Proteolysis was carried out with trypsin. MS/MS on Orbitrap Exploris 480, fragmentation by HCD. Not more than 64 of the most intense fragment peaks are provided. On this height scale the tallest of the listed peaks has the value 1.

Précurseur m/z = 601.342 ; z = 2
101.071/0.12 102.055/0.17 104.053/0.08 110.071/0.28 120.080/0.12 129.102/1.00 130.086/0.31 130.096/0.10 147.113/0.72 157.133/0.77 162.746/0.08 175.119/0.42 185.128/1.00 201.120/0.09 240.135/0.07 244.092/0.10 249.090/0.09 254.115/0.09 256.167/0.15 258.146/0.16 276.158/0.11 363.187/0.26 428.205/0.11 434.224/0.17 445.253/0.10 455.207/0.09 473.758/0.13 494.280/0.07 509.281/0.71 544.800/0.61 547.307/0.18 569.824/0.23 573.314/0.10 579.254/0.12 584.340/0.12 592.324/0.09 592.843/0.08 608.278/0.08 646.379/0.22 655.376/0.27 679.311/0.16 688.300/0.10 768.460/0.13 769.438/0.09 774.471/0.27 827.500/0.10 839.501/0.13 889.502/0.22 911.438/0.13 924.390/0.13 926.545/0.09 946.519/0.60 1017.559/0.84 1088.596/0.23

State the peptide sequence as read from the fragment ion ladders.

The precursor ion (m/z 601.342, charge 2+) has a neutral mass of 1200.669 Da.

The y series goes from the C-terminus, and its starting value is water plus a proton (19.018):
y1 147.113: +128.095 = K
y2 276.158: +129.045 = E
y3 363.187: +87.029 = S
y4 434.224: +71.037 = A
y5 547.307: +113.083 = L/I
y6 646.379: +99.072 = V
y7 774.471: +128.092 = K
y8 889.502: +115.031 = D
y9 946.519: +57.017 = G
y10 1017.559: +71.040 = A
y11 1088.596: +71.037 = A
Interval from the last y ion to the full peptide (MH+): 113.08 = L/I

The b ions, taken from the N-terminus, build up from a proton (1.007):
b2 185.128: +184.121 = a gap consistent with A + L/I
b3 256.167: +71.039 = A
b 655.376: +399.209 = a gap (residues unknown)
b 768.460: +113.084 = L/I
b 839.501: +71.041 = A
Interval from the last b ion to the full peptide (MH+ less H2O): 344.17 = a gap (residues unknown)

The match is the peptide LAAGDKVIASEK. Its calculated mass is 1200.671 Da. These steps cannot tell L from I.

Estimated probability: 0.99
Identified fragments: 147.113 = y1, 276.158 = y2, 363.187 = y3, 434.224 = y4, 547.307 = y5, 646.379 = y6, 774.471 = y7, 889.502 = y8, 445.253 = y8^2+, 946.519 = y9, 473.758 = y9^2+, 1017.559 = y10, 509.281 = y10^2+, 1088.596 = y11, 544.800 = y11^2+, 185.128 = b2, 256.167 = b3, 655.376 = b7, 768.460 = b8, 839.501 = b9, 129.102 = y1-H2O, 130.086 = y1-NH3, 258.146 = y2-H2O, 157.133 = a2, 244.092 = internal-AGD, 102.055 = E immonium